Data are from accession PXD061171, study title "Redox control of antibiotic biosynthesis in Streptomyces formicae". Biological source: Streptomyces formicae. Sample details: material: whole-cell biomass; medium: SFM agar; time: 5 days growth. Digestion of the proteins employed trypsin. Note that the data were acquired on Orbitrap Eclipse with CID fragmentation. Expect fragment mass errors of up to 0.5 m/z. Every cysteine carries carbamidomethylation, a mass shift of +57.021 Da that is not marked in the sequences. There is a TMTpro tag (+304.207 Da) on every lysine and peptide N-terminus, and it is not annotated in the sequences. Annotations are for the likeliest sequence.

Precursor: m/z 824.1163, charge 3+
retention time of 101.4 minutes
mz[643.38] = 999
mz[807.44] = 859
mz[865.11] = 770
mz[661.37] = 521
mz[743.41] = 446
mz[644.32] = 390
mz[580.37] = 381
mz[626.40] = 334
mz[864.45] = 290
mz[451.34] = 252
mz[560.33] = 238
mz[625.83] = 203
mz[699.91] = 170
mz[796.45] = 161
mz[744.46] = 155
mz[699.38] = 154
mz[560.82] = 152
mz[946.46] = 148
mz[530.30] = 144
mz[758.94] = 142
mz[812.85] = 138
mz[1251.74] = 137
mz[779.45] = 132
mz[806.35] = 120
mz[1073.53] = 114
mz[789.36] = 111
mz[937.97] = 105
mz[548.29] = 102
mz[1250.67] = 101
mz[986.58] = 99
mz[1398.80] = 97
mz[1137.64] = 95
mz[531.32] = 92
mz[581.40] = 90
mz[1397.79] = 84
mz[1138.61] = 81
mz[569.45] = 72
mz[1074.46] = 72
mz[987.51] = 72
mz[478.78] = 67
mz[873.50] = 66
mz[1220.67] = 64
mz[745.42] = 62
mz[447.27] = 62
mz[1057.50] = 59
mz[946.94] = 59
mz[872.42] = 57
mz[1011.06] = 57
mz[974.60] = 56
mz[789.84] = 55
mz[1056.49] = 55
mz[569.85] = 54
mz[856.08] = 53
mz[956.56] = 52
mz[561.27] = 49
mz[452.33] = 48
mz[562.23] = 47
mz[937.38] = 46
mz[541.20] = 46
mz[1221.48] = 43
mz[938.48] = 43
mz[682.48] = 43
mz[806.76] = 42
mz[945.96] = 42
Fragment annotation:
m/z 743.41: y3
m/z 580.37: y2
m/z 864.45: b13++
m/z 451.34: y1
m/z 560.33: b8-H2O++
m/z 625.83: b9++
m/z 744.46: y3 isotope
m/z 699.38: b10++
m/z 1073.53: y6
m/z 1250.67: b9
m/z 986.58: y5
m/z 1137.64: b8
m/z 581.40: y2 isotope
m/z 1397.79: b10
m/z 1138.61: b8 isotope
m/z 569.45: b8++
m/z 1074.46: y6 isotope
m/z 987.51: y5 isotope
m/z 873.50: b6
m/z 1220.67: y7
m/z 872.42: y4
m/z 974.60: b7
m/z 1056.49: y6-NH3
m/z 956.56: b7-H2O
m/z 452.33: y1 isotope
m/z 1221.48: y7 isotope
m/z 945.96: b14++
Sequence: VLLDGATYLFSNEYEK - near certain
Mods: only the fixed ones
Chemical formula: C102[13C]14H178N20[15N]4O34
Precursor error: -0.7 ppm
Matched intensity: 34%
Backbone bonds with an ion: 10 of 15
Species: Streptomyces formicae
Neutral mass: 2469.327 Da
Residues whose order the peaks leave open: V1-A6